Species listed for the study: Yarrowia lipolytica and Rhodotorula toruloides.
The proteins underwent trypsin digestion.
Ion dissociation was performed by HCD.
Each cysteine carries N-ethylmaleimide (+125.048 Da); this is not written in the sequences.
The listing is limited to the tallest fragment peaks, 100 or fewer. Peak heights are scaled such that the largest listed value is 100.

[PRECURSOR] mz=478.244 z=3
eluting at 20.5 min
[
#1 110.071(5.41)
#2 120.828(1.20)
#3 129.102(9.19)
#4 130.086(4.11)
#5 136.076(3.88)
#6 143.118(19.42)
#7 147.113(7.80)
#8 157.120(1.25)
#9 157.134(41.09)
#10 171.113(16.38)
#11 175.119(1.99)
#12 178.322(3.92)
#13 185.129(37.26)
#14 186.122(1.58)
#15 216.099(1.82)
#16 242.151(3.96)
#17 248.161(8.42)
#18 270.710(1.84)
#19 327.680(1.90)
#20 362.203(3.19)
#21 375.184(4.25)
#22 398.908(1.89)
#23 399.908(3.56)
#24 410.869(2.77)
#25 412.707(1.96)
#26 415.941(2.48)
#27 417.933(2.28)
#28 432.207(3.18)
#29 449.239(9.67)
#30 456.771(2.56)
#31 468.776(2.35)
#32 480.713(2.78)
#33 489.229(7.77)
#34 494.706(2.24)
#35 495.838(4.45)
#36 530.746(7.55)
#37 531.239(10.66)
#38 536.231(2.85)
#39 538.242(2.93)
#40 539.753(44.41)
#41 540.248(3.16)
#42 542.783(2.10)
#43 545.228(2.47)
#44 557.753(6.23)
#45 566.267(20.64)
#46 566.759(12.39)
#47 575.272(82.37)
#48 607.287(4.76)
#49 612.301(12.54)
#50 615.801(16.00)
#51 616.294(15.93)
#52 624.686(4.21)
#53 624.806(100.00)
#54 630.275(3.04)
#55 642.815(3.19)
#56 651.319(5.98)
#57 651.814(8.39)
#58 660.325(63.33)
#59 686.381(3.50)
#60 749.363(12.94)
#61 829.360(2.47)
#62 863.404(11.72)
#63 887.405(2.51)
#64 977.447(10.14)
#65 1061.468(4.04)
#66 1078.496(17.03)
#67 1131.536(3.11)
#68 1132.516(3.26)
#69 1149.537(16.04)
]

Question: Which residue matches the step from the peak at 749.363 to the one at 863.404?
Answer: The spacing comes out at 114.041. That corresponds to asparagine (N), residue mass 114.043.

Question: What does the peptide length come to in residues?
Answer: 13 residues long.

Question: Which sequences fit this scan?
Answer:
- IAVATNNHYSNTK (confident)

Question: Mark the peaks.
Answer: 147.113 [y1], 248.161 [y2], 362.203 [y3], 449.239 [y4], 612.301 [y5], 749.363 [y6], 375.184 [y6^2], 863.404 [y7], 432.207 [y7^2], 977.447 [y8], 489.229 [y8^2], 1078.496 [y9], 539.753 [y9^2], 1149.537 [y10], 575.272 [y10^2], 624.806 [y11^2], 660.325 [y12^2], 185.129 [b2], 129.102 [y1-H2O], 130.086 [y1-NH3], 480.713 [y8-NH3^2], 1061.468 [y9-NH3], 530.746 [y9-H2O^2], 531.239 [y9-NH3^2], 1131.536 [y10-H2O], 1132.516 [y10-NH3], 566.267 [y10-H2O^2], 566.759 [y10-NH3^2], 615.801 [y11-H2O^2], 616.294 [y11-NH3^2], 651.319 [y12-H2O^2], 651.814 [y12-NH3^2], 157.134 [a2], 143.118 [int(AV-CO)], 171.113 [int(AV)], 216.099 [int(TN)], 242.151 [int(AVA)], 110.071 [imm. H], 136.076 [imm. Y]

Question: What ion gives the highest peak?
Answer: The m/z 624.806 peak is y11^2, meaning the last 11 residues (VATNNHYSNTK), charge 2+.

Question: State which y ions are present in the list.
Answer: y1, y2, y3, y4, y5, y6, y7, y8, y9, y10, y11 and y12.